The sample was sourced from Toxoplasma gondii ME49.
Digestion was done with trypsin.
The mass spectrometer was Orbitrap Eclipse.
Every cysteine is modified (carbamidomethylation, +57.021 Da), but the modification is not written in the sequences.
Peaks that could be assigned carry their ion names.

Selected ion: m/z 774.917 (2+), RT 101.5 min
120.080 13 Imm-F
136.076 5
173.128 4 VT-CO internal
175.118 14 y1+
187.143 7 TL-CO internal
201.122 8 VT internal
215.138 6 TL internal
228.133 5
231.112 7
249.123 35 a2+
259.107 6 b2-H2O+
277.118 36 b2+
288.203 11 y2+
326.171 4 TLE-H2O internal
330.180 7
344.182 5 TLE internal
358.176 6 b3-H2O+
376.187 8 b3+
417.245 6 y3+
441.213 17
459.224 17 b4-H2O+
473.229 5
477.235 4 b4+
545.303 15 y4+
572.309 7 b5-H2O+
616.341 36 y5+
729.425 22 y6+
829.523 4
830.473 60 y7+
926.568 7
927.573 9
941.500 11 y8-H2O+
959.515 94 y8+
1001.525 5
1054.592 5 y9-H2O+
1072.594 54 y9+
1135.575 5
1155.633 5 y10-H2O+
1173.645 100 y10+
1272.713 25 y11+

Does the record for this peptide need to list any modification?
None to report.

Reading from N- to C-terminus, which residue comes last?
R, that is, arginine.

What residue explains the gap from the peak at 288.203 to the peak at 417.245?
With a residue mass of 129.043, glutamate (E) matches the gap of 129.042.

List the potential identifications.
* EFVTLETLAQEIR (near certain)

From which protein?
E3 UFM1-protein ligase 1-like N-terminal domain-containing protein (TGME49_222360, S8GU11), residues 51 to 63.

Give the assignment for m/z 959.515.
At m/z 959.515 the ion is y8+, which denotes the last 8 residues (ETLAQEIR), charge 1+.